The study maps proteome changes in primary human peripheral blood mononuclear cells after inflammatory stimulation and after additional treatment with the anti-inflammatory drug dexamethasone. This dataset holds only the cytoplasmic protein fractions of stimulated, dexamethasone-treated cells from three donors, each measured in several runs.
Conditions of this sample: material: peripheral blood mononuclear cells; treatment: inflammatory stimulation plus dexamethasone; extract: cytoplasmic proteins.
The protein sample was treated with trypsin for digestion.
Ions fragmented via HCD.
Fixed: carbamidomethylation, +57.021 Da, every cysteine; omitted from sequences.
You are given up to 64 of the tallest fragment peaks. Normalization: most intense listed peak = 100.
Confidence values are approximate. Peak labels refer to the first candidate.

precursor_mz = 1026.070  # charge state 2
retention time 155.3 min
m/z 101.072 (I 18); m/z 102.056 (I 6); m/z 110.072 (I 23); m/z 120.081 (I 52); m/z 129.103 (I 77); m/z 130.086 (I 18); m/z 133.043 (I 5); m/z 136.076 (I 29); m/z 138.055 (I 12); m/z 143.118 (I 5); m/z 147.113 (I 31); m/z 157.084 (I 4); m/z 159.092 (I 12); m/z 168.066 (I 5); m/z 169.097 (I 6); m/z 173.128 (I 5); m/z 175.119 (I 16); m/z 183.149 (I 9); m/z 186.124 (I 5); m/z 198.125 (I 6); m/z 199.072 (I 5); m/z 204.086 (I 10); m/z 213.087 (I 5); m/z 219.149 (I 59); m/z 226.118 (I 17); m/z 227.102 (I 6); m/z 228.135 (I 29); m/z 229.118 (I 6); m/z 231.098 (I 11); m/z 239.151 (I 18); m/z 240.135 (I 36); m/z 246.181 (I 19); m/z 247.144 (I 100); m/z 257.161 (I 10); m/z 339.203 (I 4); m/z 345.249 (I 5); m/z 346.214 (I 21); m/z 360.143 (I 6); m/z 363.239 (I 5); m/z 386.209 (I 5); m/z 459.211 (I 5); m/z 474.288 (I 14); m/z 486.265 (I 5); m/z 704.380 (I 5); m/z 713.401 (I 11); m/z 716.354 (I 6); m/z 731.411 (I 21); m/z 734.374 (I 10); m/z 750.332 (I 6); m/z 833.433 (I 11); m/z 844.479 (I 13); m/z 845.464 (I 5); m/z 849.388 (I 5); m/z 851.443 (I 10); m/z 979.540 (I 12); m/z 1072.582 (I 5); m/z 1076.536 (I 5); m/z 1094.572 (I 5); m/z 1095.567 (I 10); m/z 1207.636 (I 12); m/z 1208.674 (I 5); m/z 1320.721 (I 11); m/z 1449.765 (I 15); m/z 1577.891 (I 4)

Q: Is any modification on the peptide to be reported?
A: The answer is no.

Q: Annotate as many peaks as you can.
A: 147.113 -> y1, 246.181 -> y2, 345.249 -> y3, 474.288 -> y4, 704.380 -> y6, 851.443 -> y7, 979.540 -> y8, 1094.572 -> y9, 1207.636 -> y10, 1320.721 -> y11, 1449.765 -> y12, 1577.891 -> y13, 247.144 -> b2, 346.214 -> b3, 731.411 -> b6, 844.479 -> b7, 129.103 -> y1-H2O, 130.086 -> y1-NH3, 833.433 -> y7-H2O, 713.401 -> b6-H2O, 219.149 -> a2, 213.087 -> internal-TE-H2O, 228.135 -> internal-VQ, 229.118 -> internal-LD, 231.098 -> internal-TE, 257.161 -> internal-QK, 459.211 -> internal-TEEV, 101.072 -> imm. Q, 102.056 -> imm. E, 120.081 -> imm. F

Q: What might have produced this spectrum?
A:
#1 VFVQKEILDKFTEEVVK - 0.90

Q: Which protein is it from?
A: 4-trimethylaminobutyraldehyde dehydrogenase (ALDH9A1, P49189), residues 294 to 310.

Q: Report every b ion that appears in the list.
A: b2, b3, b6 and b7.

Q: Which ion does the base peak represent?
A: Peak at m/z 247.144, assigned b2: the first 2 residues (VF), charge 1+.